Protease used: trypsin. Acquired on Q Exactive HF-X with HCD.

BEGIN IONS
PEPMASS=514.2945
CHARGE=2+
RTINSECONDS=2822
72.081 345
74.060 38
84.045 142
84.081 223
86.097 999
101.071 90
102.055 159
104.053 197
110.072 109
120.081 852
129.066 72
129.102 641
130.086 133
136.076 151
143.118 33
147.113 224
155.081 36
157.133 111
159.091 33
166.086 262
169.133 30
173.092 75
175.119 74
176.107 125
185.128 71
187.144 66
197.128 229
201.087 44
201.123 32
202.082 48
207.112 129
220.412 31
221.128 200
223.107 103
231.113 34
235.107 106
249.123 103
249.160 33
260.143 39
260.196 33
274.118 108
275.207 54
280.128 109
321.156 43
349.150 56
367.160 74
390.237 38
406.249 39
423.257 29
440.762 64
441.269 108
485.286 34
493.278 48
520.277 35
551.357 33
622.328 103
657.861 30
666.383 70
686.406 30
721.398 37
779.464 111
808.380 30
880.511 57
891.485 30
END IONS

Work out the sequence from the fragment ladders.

The precursor at m/z 514.2945, charge 2+, has a neutral mass of 1026.574 Da.

y ions in order from the C-terminus, measured from water plus a proton (19.018):
y1 147.113: +128.095 = K
y2 260.196: +113.083 = L/I
y3 423.257: +163.061 = Y
y4 551.357: +128.100 = K
y5 666.383: +115.026 = D
y6 779.464: +113.081 = L/I
y7 880.511: +101.047 = T
Going from the last y ion to the whole peptide (MH+): 147.07 = F

The peptide FTIDKYLK is the match, with a theoretical mass of 1026.575 Da. The ladders do not distinguish L from I.

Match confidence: 99%
Interpreted peaks: 74.060 [imm(T)] | 84.081 [imm(K-NH3)] | 86.097 [imm(L/I)] | 120.081 [imm(F)] | 129.102 [y1-H2O] | 130.086 [y1-NH3] | 136.076 [imm(Y)] | 147.113 [y1] | 221.128 [a2] | 231.113 [b2-H2O] | 249.123 [b2] | 260.196 [y2] | 390.237 [y6²⁺] | 423.257 [y3] | 440.762 [y7²⁺] | 520.277 [int IDKY] | 551.357 [y4] | 666.383 [y5] | 779.464 [y6] | 880.511 [y7]